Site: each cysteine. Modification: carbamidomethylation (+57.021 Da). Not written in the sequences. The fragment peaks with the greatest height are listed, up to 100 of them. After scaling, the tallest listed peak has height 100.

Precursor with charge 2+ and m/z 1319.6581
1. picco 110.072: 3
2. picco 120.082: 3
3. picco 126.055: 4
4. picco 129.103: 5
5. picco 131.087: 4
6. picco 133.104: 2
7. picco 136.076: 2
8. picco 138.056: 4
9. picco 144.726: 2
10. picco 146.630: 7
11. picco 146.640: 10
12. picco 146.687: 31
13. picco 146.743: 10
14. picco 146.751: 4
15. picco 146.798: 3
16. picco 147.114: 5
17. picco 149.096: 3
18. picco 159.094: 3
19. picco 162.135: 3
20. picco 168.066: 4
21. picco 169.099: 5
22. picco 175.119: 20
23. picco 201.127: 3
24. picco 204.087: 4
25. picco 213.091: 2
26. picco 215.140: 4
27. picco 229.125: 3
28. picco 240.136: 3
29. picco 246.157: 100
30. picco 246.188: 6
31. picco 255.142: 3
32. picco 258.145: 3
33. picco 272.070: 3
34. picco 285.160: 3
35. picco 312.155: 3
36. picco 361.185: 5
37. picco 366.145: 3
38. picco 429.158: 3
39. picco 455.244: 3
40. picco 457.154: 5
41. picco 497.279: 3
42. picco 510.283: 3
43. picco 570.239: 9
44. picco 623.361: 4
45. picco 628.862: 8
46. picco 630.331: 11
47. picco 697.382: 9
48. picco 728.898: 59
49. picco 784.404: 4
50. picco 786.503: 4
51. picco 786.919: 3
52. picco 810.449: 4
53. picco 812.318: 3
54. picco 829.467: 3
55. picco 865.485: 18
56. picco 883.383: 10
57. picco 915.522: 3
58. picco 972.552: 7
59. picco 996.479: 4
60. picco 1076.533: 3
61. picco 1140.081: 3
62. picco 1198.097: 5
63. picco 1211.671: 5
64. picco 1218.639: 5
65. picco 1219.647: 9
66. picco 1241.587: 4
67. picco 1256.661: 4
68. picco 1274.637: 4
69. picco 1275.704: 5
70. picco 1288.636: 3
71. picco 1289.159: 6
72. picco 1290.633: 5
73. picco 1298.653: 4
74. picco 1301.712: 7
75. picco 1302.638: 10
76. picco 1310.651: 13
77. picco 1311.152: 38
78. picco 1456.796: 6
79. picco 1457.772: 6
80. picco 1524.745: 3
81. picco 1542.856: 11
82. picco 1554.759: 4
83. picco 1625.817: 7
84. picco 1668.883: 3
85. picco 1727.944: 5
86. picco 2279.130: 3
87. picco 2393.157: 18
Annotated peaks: y1 (175.12); y2 (246.16); y3 (361.19); y8 (915.52); y9 (972.55); y13 (1456.80); y13(2+) (728.90); b2 (272.07); b4 (457.15); b5 (570.24); b8 (883.38); b22 (2393.16); y15-NH3 (1625.82); y21-NH3(2+) (1140.08); a4 (429.16); parent-H2O(2+) (1310.65); parent-NH3(2+) (1311.15)
Plausible peptides:
* [Gln->pyro-Glu]-QCANLQNAIADAEQRGELALKDAR (probable, 90%)
Chemical formula: C108H180N36O39S
Backbone bonds with an ion: 10 of 23
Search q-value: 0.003
Species: Homo sapiens

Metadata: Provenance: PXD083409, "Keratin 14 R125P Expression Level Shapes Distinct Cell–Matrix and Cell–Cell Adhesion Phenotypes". The sample is from Homo sapiens. Experimental condition: material: integrin adhesion complexes from keratinocytes; time: 72 h culture; extract: DTBP-crosslinked integrin adhesion complex isolation, in-gel trypsin digestion. Protein cleavage by trypsin. Analysis was carried out on Q Exactive HF.